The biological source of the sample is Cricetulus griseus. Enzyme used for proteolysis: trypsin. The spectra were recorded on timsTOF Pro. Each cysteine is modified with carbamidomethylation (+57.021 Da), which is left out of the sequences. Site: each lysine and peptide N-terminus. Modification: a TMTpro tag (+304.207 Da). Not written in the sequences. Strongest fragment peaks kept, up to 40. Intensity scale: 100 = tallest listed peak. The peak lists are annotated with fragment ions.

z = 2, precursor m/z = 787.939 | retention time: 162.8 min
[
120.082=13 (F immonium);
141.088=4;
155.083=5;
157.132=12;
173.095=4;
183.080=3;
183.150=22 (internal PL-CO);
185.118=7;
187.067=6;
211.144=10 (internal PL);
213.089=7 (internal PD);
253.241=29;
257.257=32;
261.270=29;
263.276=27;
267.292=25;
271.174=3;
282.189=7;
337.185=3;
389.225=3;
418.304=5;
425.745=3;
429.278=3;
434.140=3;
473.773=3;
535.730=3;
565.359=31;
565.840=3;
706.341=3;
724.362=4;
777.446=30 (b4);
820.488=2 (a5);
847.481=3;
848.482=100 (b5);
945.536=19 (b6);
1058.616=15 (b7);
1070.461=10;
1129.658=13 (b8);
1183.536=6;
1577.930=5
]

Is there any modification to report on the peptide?
No, none.

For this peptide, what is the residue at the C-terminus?
N (asparagine).

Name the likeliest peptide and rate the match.
LFPDAPLALEAN (confidence 0.99)

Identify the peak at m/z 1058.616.
m/z 1058.616 is identified as b7, representing the first 7 residues (LFPDAPL), charge 1+.

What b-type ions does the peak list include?
b4, b5, b6, b7 and b8.

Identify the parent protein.
Interleukin enhancer-binding factor 3 isoform X1 (Ilf3, A0A9J7FV24), residues 610 to 621; it is shared, with other genes numbering 1.